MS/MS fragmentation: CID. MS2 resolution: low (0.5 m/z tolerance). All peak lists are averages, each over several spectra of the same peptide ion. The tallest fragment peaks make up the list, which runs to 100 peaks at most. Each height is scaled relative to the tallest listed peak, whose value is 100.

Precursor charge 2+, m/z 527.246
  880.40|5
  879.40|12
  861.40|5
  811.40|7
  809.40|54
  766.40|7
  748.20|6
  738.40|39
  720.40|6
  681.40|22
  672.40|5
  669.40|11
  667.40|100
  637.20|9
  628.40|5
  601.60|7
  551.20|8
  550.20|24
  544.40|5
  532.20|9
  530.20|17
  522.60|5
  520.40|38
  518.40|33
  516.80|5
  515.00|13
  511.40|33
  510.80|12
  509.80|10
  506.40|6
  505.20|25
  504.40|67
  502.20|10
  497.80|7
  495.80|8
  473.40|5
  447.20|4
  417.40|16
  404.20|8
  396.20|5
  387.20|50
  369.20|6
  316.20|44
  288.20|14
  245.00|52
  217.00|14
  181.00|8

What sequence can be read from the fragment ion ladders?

The neutral mass of the precursor (m/z 527.246, 2+) is 1052.477 Da.

y ladder (C-terminus first), start = water + proton (19.018):
y2 288.20: +269.18 = a gap (could be L/I + R, in either order)
y3 417.40: +129.20 = E
y4 504.40: +87.00 = S
y5 667.40: +163.00 = Y
y6 738.40: +71.00 = A
y7 809.40: +71.00 = A
Delta mass, final y ion to intact peptide (MH+): 244.08 = a gap (could be D + E, or F + P, or L/I + M, or M(+15.99) + P, in either order)

b series, read from the N-terminus, starting from a proton (1.007):
b2 245.00: +243.99 = a gap (could be D + E, or F + P, or L/I + M, or M(+15.99) + P, in either order)
b3 316.20: +71.20 = A
b4 387.20: +71.00 = A
b5 550.20: +163.00 = Y
b6 637.20: +87.00 = S
b7 766.40: +129.20 = E
b8 879.40: +113.00 = L/I
Interval from the last b ion to the full peptide (MH+ less H2O): 156.07 = R

Putting the steps together: <gap 243.99>AAYSELR. This is not a full sequence. I and L are not distinguished.

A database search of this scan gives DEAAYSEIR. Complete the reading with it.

Gap 243.99 -> DE (244.070)
Calculated mass 1052.477 Da; observed 1052.477 Da.

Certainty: almost certain, 99%
Fragment matches: 217.00 = a2+, 245.00 = b2+, 288.20 = y2+, 316.20 = b3+, 369.20 = b4-H2O+, 387.20 = b4+, 417.40 = y3+, 504.40 = y4+, 505.20 = y4+ iso1, 518.40 = precursor-H2O++, 532.20 = b5-H2O+, 550.20 = b5+, 551.20 = b5+ iso1, 637.20 = b6+, 667.40 = y5+, 720.40 = y6-H2O+, 738.40 = y6+, 766.40 = b7+, 809.40 = y7+, 861.40 = b8-H2O+, 879.40 = b8+, 880.40 = b8+ iso1